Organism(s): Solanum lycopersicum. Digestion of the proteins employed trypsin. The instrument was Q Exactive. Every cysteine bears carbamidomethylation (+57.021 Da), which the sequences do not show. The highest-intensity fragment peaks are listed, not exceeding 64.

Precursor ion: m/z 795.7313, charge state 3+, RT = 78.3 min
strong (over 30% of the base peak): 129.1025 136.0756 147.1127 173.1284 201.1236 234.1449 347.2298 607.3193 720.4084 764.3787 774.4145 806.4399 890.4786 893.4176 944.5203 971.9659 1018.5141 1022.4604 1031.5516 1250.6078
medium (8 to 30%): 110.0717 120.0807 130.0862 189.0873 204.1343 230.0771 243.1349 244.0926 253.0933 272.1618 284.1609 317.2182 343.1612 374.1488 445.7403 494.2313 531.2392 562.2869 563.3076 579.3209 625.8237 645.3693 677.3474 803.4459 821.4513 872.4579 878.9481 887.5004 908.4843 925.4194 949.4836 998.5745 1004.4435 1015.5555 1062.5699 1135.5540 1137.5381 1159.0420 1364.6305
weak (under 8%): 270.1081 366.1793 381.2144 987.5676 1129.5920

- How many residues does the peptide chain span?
  21 residues.

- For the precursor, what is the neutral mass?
  2384.172 Da [(m/z − 1.00728) × 3].

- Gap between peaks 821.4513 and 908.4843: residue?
  gap=87.0330; residue=serine (S); residue mass=87.0320

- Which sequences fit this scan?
  LQHDLITSLNDLEESNSELSK (near certain)

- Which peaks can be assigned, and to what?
  - 147.1127: y1 +K
- 234.1449: y2 +S
- 347.2298: y3 +L
- 563.3076: y5 +SE
- 677.3474: y6 +N
- 764.3787: y7 +S
- 893.4176: y8 +E
- 1022.4604: y9 +E
- 1135.5540: y10 +L
- 1364.6305: y12 +ND
- 494.2313: b4
- 607.3193: b5 +L
- 720.4084: b6 +I
- 821.4513: b7 +T
- 908.4843: b8 +S
- 625.8237: b11²⁺ +LND
- 129.1025: y1-H2O
- 130.0862: y1-NH3
- 1004.4435: y9-H2O
- 803.4459: b7-H2O
- 890.4786: b8-H2O
- 445.7403: b8-H2O²⁺
- 579.3209: a5
- 173.1284: internal SL-CO
- 189.0873: internal TS
- 201.1236: internal SL
- 230.0771: internal ND
- 243.1349: internal LE
- 253.0933: internal HD
- 343.1612: internal LND
- 366.1793: internal HDL
- 110.0717: Imm-H